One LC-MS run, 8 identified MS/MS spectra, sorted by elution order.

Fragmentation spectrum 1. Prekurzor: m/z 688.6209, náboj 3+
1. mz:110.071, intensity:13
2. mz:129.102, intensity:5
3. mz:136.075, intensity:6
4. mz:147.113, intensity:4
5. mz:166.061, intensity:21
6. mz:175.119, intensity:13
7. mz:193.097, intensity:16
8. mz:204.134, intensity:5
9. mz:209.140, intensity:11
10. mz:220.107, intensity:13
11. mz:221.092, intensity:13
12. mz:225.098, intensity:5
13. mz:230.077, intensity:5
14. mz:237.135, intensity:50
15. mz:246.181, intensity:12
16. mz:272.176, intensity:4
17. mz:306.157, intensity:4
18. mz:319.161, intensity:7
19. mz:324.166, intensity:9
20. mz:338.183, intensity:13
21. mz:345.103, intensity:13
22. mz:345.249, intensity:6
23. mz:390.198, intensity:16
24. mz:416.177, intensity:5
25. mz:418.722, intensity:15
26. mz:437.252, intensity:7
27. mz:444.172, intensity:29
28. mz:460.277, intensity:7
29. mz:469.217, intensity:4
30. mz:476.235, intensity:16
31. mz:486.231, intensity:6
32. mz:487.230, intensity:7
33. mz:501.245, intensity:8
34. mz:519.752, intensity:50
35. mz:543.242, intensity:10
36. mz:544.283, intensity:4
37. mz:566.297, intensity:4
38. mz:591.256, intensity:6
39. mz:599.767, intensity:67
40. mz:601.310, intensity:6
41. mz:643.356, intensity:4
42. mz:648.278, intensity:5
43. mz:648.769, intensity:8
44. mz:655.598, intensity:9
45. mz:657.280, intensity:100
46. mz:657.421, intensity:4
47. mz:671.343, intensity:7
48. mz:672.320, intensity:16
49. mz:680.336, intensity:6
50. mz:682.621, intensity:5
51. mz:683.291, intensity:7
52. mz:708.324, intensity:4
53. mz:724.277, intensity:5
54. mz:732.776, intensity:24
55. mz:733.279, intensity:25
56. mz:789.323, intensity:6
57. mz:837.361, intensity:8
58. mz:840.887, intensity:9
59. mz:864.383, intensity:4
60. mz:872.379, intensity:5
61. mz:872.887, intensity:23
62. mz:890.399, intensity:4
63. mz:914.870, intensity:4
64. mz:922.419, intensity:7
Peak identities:
m/z 110.071: Imm-H
m/z 136.075: Imm-Y
m/z 175.119: y1+
m/z 209.140: a2+
m/z 225.098: int. HS
m/z 237.135: b2+
m/z 306.157: b3-H2O+
m/z 324.166: b3+
m/z 338.183: y2+
m/z 418.722: y6++
m/z 437.252: y3+
m/z 469.217: b4-H2O+
m/z 476.235: y7++
m/z 487.230: b4+
m/z 501.245: int. HSYL
m/z 519.752: y8++
m/z 566.297: y4+
m/z 591.256: y9-NH3++
m/z 599.767: y9++
m/z 648.278: y10-H2O++
m/z 648.769: y10-NH3++
m/z 655.598: y15+++
m/z 657.280: y10++
m/z 680.336: y5+
m/z 682.621: prec-H2O+++
m/z 732.776: y11++
m/z 733.279: y11++ 13C
m/z 789.323: y12++
ID: VHSYLC(triox)DC(cam)SDRNEVYR
Confidence: 0.90
Theoretical neutral mass: 2062.8473 Da
Stretches of unproven order: none

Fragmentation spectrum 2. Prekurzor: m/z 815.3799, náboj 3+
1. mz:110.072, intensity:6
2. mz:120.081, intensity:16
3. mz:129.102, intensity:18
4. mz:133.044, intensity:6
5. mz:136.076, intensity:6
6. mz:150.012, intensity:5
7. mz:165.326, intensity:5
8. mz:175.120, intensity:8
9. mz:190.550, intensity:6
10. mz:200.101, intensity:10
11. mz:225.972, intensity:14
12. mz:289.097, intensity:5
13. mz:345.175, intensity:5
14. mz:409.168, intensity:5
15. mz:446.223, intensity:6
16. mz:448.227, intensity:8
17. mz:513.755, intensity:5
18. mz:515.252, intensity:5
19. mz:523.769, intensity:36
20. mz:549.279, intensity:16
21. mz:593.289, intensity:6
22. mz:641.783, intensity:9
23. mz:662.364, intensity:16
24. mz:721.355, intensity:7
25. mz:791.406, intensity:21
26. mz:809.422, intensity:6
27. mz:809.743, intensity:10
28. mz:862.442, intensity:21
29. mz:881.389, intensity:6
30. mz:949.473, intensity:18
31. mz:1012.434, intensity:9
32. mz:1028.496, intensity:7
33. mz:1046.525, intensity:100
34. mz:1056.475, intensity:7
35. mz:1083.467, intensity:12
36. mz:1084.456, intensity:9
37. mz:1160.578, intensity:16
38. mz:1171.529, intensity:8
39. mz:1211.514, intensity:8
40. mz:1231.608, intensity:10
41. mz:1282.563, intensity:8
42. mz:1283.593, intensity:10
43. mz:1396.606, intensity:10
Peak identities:
m/z 120.081: Imm-F
m/z 133.044: Imm-C(cam)
m/z 175.120: y1+
m/z 289.097: int. QC(cam)
m/z 345.175: b3+
m/z 446.223: b4+
m/z 448.227: y3+
m/z 515.252: y9-NH3++
m/z 523.769: y9++
m/z 549.279: y4+
m/z 593.289: b5+
m/z 641.783: b11++
m/z 662.364: y5+
m/z 721.355: b6+
m/z 791.406: y6+
m/z 862.442: y7+
m/z 881.389: b7+
m/z 949.473: y8+
m/z 1012.434: b8+
m/z 1028.496: y9-H2O+
m/z 1046.525: y9+
m/z 1083.467: b9+
m/z 1160.578: y10+
m/z 1211.514: b10+
m/z 1231.608: y11+
m/z 1282.563: b11+
m/z 1396.606: b12+
ID: SKETFQC(cam)MAQANPSAELTWSR selected as M+2
Confidence: 0.99
Theoretical neutral mass: 2441.1104 Da
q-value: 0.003
Stretches of unproven order: S1-E3, W19-S20

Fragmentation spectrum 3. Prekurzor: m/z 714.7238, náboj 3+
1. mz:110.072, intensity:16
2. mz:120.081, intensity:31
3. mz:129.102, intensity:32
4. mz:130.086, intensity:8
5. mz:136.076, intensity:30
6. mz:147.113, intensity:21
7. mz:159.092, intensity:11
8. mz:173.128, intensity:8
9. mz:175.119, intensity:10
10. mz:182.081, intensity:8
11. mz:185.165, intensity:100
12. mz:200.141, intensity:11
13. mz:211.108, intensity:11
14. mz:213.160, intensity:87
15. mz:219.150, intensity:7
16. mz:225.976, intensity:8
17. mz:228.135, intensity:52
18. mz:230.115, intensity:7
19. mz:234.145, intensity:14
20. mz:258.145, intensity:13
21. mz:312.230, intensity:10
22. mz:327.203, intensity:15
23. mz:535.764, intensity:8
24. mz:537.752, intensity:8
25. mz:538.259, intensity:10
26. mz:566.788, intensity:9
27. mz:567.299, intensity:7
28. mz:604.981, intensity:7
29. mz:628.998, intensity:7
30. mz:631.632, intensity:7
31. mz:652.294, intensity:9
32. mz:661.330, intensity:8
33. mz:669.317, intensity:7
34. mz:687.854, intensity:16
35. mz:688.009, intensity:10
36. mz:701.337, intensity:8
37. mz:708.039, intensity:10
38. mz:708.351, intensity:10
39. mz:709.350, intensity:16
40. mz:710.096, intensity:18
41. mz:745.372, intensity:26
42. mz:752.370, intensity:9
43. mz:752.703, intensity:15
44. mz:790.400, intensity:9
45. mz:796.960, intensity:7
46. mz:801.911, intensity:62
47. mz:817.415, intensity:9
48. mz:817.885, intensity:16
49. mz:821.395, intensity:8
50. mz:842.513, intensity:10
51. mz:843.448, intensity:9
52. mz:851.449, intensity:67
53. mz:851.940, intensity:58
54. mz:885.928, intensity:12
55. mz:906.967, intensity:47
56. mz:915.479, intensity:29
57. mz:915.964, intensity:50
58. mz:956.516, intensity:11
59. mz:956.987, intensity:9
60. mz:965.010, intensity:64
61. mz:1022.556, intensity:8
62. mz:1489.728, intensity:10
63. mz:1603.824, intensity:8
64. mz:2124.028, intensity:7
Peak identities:
m/z 120.081: Imm-F
m/z 129.102: y1-H2O+
m/z 130.086: y1-NH3+
m/z 147.113: y1+
m/z 185.165: a2+
m/z 200.141: int. VQ-CO
m/z 213.160: b2+
m/z 228.135: int. VQ
m/z 258.145: y2-H2O+
m/z 312.230: b3+
m/z 327.203: int. VQV
m/z 687.854: y11++
m/z 745.372: y12++
m/z 801.911: y13++
m/z 851.449: y14++
m/z 906.967: y15-NH3++
m/z 915.479: y15++
m/z 965.010: y16++
m/z 1489.728: y12+
ID: VIVQVLDENDNRPLFLEK selected as M+1
Confidence: 0.90
Theoretical neutral mass: 2140.1528 Da
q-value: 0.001
Stretches of unproven order: V1-I2, E8-E17

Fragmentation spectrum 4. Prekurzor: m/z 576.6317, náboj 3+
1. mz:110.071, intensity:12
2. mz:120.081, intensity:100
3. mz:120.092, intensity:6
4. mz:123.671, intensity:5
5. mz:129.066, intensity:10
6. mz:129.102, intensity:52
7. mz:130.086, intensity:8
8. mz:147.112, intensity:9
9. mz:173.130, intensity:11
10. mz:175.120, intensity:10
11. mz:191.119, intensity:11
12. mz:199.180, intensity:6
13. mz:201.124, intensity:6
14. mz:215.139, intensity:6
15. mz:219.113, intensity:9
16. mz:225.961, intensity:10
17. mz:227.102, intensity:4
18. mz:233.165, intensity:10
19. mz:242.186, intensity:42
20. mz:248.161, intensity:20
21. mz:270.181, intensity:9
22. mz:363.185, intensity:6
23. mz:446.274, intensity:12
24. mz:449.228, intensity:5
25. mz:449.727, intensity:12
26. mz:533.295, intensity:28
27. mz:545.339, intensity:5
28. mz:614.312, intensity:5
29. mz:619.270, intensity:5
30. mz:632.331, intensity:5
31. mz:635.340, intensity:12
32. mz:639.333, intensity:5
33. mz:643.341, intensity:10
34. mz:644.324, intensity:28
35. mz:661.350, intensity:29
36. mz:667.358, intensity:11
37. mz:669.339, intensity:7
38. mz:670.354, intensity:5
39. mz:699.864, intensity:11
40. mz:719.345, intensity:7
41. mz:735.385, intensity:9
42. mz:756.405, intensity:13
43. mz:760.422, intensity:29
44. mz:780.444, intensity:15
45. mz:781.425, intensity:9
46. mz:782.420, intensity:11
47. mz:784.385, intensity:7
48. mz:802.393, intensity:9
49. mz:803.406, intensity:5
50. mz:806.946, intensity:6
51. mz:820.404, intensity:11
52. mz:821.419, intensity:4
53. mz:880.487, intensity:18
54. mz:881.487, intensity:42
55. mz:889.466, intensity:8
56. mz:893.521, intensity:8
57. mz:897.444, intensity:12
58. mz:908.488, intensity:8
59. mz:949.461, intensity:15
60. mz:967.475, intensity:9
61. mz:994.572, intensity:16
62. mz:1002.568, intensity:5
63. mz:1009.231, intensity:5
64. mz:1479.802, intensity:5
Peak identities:
m/z 110.071: Imm-H
m/z 120.081: Imm-F
m/z 129.102: y1-H2O+
m/z 130.086: y1-NH3+
m/z 147.112: y1+
m/z 173.130: int. SL-CO
m/z 201.124: int. SL
m/z 248.161: y2+
m/z 363.185: y3+
m/z 533.295: y5+
m/z 614.312: b5-H2O+
m/z 632.331: b5+
m/z 639.333: y12-H2O++
m/z 643.341: y6-H2O+
m/z 644.324: y6-NH3+
m/z 661.350: y6+
m/z 719.345: b6+
m/z 760.422: y7+
m/z 802.393: b7-H2O+
m/z 820.404: b7+
m/z 889.466: y8-H2O+
m/z 949.461: b8-H2O+
m/z 967.475: b8+
ID: FFHSLSTFVQGLDTK selected as M+1
Confidence: 0.99
Theoretical neutral mass: 1725.8726 Da
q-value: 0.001
Stretches of unproven order: F1-L5, G11-L12

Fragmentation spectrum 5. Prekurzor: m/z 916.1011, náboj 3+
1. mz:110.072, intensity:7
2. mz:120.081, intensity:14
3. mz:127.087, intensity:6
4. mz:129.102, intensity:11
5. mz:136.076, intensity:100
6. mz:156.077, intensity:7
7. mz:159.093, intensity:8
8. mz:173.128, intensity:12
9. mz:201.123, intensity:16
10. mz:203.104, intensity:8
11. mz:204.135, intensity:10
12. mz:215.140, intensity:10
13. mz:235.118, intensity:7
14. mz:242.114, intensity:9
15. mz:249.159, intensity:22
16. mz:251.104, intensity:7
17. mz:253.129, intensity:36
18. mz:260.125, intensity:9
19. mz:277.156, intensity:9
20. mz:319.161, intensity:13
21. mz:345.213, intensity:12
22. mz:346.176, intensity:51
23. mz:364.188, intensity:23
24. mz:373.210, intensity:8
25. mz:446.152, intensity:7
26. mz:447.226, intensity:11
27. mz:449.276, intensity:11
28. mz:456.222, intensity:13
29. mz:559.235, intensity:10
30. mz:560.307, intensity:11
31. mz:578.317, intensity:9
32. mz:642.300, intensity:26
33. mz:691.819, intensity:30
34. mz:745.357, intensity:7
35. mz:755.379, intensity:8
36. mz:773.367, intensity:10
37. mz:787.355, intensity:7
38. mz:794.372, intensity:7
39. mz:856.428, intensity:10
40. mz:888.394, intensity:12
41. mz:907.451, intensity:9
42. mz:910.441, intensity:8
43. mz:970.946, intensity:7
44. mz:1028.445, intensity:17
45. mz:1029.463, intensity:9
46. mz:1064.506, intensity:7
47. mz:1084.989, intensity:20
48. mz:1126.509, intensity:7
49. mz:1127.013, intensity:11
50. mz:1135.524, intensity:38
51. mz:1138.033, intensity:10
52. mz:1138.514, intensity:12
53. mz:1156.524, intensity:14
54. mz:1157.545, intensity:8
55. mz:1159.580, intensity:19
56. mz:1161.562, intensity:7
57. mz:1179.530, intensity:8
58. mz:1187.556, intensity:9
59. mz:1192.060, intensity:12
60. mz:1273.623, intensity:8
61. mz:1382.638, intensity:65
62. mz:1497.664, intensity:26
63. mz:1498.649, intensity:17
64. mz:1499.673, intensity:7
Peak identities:
m/z 110.072: Imm-H
m/z 129.102: y1-H2O+
m/z 136.076: Imm-Y
m/z 159.093: Imm-W
m/z 173.128: a2+
m/z 201.123: b2+
m/z 204.135: y2+
m/z 215.140: int. IT
m/z 249.159: int. YI-CO
m/z 251.104: int. SY
m/z 277.156: int. YI
m/z 319.161: y3+
m/z 346.176: b3-H2O+
m/z 364.188: b3+
m/z 446.152: int. DTDN
m/z 456.222: y4+
m/z 560.307: b5-H2O+
m/z 578.317: b5+
m/z 642.300: y5+
m/z 691.819: y12++
m/z 755.379: y6+
m/z 856.428: y7+
m/z 970.946: y17++
m/z 1028.445: y18++
m/z 1084.989: y19++
m/z 1126.509: y20-H2O++
m/z 1127.013: y20-NH3++
m/z 1135.524: y20++
m/z 1138.514: y10-H2O+
m/z 1156.524: y10+
m/z 1192.060: y21++
m/z 1382.638: y12+
m/z 1497.664: y13+
ID: LSYITLDTDNIDPEGNETIWHN(deam)GK
Confidence: 0.99
Theoretical neutral mass: 2745.2770 Da
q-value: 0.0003
Species: Scophthalmus maximus
Stretches of unproven order: L1-S2, T8-I11, P13-E14, G15-E17, G23-K24

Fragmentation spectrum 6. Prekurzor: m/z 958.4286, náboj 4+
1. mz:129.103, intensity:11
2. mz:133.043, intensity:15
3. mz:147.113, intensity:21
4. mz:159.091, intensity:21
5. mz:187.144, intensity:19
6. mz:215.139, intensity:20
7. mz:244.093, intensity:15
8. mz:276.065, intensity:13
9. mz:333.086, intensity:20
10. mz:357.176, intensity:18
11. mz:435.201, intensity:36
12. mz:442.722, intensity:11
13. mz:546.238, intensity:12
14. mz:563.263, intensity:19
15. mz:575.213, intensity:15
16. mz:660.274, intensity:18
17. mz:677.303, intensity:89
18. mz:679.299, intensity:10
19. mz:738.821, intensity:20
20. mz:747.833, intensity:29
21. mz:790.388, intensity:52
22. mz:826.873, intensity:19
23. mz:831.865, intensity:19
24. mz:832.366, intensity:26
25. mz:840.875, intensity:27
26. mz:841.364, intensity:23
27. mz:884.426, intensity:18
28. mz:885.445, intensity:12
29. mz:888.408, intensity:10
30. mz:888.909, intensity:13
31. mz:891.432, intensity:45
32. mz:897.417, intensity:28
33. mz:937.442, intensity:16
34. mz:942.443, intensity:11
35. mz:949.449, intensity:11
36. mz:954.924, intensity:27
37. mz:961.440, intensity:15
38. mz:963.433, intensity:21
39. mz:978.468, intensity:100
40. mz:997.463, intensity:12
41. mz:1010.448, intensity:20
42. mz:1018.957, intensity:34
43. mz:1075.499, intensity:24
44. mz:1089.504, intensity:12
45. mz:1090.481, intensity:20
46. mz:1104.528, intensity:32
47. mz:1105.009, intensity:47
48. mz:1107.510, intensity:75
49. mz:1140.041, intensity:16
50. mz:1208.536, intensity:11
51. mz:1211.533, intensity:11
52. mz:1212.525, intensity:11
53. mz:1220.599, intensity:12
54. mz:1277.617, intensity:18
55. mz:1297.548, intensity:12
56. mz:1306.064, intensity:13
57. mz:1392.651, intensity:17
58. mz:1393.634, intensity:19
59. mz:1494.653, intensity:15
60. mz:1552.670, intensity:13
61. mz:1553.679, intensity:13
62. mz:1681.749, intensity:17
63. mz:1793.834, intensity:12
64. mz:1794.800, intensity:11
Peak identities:
m/z 129.103: y1-H2O+
m/z 133.043: Imm-C(cam)
m/z 147.113: y1+
m/z 159.091: Imm-W
m/z 187.144: a2+
m/z 215.139: b2+
m/z 244.093: int. DQ
m/z 276.065: int. C(cam)N(deam)
m/z 333.086: int. C(cam)N(deam)G
m/z 357.176: int. IDQ
m/z 435.201: y3+
m/z 546.238: y4-NH3+
m/z 563.263: y4+
m/z 660.274: y5-NH3+
m/z 677.303: y5+
m/z 738.821: b14-H2O++
m/z 747.833: b14++
m/z 790.388: y6+
m/z 831.865: b15-H2O++
m/z 832.366: b15-NH3++
m/z 840.875: b15++
m/z 841.364: y14++
m/z 888.408: b16-H2O++
m/z 888.909: b16-NH3++
m/z 891.432: y7+
m/z 897.417: b16++
m/z 954.924: b17++
m/z 961.440: y8-NH3+
m/z 978.468: y8+
m/z 1010.448: b18-NH3++
m/z 1018.957: b18++
m/z 1075.499: b19++
m/z 1089.504: y9-H2O+
m/z 1090.481: y9-NH3+
m/z 1107.510: y9+
m/z 1208.536: b11+
m/z 1211.533: b21-NH3++
m/z 1220.599: y10+
m/z 1277.617: y11+
m/z 1297.548: b23-NH3++
m/z 1306.064: b23++
m/z 1392.651: y12+
m/z 1494.653: b14+
m/z 1552.670: y13+
m/z 1553.679: y13+ 13C
m/z 1793.834: b16+
m/z 1794.800: y15+
ID: ITTM(ox)TEYGHGTGQTWIDQIEC(cam)N(deam)GLESTLNQC(cam)QK
Confidence: 0.98
Theoretical neutral mass: 3829.6870 Da
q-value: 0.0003
Stretches of unproven order: I1-T2, T3-T11, G12-T14, C31-Q32

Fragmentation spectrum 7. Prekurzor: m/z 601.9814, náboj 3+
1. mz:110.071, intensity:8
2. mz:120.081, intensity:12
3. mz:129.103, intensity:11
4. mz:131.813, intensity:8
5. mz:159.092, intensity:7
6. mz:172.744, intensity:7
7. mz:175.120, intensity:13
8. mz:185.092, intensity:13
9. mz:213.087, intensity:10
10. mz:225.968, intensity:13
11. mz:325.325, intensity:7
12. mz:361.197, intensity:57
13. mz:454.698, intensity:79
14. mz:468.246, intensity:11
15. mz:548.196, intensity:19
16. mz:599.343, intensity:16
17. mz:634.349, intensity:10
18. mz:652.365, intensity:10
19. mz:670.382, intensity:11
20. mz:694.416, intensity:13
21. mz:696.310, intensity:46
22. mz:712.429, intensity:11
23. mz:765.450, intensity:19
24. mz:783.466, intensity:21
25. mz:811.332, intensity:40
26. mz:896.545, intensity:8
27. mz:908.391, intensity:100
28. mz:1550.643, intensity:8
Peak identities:
m/z 159.092: Imm-W
m/z 175.120: y1+
m/z 185.092: int. PS
m/z 213.087: int. PN(deam)
m/z 361.197: y2+
m/z 454.698: y7++
m/z 548.196: int. PN(deam)GYD
m/z 599.343: b6+
m/z 694.416: b7-H2O+
m/z 696.310: y5+
m/z 712.429: b7+
m/z 765.450: b8-H2O+
m/z 783.466: b8+
m/z 811.332: y6+
m/z 896.545: b9+
m/z 908.391: y7+
ID: LPSVTTIAIPN(deam)GYDWR
Confidence: 0.90
Theoretical neutral mass: 1802.9203 Da
Stretches of unproven order: L1-T6, G12-D14

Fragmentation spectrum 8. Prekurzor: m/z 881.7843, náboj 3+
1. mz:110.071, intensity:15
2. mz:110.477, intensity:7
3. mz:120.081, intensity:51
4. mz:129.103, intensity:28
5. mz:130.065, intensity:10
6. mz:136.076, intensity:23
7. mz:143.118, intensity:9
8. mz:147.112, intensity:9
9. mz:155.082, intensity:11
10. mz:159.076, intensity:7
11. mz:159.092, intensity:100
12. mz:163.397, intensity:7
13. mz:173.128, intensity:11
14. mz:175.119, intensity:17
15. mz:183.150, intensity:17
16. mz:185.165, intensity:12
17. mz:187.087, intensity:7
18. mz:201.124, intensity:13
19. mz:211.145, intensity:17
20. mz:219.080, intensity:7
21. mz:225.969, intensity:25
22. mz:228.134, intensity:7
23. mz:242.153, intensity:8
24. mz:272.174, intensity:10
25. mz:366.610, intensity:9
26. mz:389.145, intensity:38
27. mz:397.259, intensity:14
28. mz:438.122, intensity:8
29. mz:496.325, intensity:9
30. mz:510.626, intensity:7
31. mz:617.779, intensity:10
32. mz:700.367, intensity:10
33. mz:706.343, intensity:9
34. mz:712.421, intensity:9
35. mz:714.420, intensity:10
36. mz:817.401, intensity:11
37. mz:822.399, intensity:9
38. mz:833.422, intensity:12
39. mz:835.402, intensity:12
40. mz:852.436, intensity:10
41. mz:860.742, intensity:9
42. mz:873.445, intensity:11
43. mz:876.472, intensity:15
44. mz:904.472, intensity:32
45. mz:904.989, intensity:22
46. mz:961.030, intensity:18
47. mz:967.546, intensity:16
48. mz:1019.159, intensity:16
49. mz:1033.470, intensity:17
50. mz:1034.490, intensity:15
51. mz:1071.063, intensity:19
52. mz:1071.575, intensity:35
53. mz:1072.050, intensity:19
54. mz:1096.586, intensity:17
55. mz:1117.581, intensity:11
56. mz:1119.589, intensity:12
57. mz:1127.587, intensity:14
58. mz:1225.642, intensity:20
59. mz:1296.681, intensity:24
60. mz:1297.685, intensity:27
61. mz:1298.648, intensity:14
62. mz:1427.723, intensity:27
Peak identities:
m/z 110.071: Imm-H
m/z 129.103: y1-H2O+
m/z 136.076: Imm-Y
m/z 147.112: y1+
m/z 159.092: Imm-W
m/z 389.145: b3+
m/z 397.259: y3+
m/z 496.325: y4+
m/z 817.401: b7-H2O+
m/z 835.402: b7+
m/z 904.472: y17++
m/z 961.030: y18++
m/z 967.546: y9+
m/z 1071.063: y20++
m/z 1096.586: y10+
m/z 1225.642: y11+
m/z 1296.681: y12+
m/z 1297.685: y12+ 13C
m/z 1427.723: y13+
ID: SDWLGYLGPLLMAEEGDTVVVHLK selected as M+1
Confidence: 0.90
Theoretical neutral mass: 2641.3462 Da
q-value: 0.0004
Stretches of unproven order: S1-W3, G5-Y6, G8-L11, G16-V20, H22-L23

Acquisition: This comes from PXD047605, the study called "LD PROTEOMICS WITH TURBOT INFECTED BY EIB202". The sample was sourced from Scophthalmus maximus. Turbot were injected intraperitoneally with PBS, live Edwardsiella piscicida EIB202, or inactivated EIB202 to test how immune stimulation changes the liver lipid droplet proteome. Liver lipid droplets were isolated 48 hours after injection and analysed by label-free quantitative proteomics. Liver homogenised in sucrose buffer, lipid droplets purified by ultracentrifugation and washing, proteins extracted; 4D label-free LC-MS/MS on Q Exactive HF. Recorded for this sample: material: liver lipid droplets; time: 48 hours post-injection; treatment: PBS injection (control). The digestion used trypsin. Instrument and fragmentation method: Q Exactive HF, HCD.